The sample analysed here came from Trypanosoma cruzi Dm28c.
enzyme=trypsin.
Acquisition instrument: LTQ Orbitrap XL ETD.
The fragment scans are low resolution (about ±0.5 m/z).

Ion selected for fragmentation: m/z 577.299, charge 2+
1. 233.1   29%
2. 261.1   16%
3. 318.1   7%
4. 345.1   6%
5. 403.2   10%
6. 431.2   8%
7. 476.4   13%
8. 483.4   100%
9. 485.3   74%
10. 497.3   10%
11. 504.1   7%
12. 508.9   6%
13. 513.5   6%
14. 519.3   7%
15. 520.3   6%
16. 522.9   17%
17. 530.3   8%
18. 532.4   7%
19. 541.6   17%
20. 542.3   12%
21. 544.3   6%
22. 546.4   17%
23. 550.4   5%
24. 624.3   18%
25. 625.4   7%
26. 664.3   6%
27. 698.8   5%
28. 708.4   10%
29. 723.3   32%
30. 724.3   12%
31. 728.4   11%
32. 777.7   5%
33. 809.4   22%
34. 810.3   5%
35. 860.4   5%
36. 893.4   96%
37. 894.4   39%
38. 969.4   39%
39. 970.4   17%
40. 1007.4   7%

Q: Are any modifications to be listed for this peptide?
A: Yes, the peptide has carbamidomethylation on C3.

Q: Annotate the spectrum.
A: y6 708.4 | y7 809.4 | y8 969.4 | y8(2+) 485.3 | b3 345.1 | b9 1007.4 | y8-18(2+) 476.4 | y7 iso1 810.3 | y8 iso1 970.4

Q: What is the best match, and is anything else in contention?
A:
1) AIC[Carbamidomethyl]TDFSLVK - 99%

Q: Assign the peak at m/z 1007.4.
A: m/z 1007.4, ion b9, the first 9 residues (AICTDFSLV), charge 1+.